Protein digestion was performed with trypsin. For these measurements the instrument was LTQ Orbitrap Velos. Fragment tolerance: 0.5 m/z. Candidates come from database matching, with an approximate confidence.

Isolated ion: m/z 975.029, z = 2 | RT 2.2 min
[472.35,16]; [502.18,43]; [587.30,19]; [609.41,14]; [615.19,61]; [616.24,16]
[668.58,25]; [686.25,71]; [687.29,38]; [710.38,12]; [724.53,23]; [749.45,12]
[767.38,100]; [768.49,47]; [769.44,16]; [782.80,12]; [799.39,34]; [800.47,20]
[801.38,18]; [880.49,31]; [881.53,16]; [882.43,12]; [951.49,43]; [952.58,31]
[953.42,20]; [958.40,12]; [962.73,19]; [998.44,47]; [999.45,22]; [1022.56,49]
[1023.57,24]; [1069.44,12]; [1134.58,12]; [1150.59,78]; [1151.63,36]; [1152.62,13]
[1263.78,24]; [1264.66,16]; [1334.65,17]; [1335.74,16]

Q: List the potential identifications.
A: [Gln->pyro-Glu]-QQFDIAIQAAIGTHIIAR, 99%

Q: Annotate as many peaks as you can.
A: [(472.35, "y4"), (609.41, "y5 +H"), (710.38, "y6 +T"), (767.38, "y7 +G"), (880.49, "y8 +I"), (951.49, "y9 +A"), (1022.56, "y10 +A"), (1150.59, "y11 +Q"), (1263.78, "y12 +I"), (1334.65, "y13 +A"), (724.53, "y14^2 +I"), (502.18, "b4"), (615.19, "b5 +I"), (686.25, "b6 +A"), (799.39, "b7 +I"), (998.44, "b9 +QA"), (1069.44, "b10 +A"), (749.45, "y7-18"), (587.30, "a5"), (616.24, "b5 M+1"), (687.29, "b6 M+1"), (768.49, "y7 M+1"), (800.47, "b7 M+1"), (881.53, "y8 M+1"), (952.58, "y9 M+1"), (999.45, "b9 M+1"), (1023.57, "y10 M+1"), (1151.63, "y11 M+1"), (1264.66, "y12 M+1"), (1335.74, "y13 M+1")]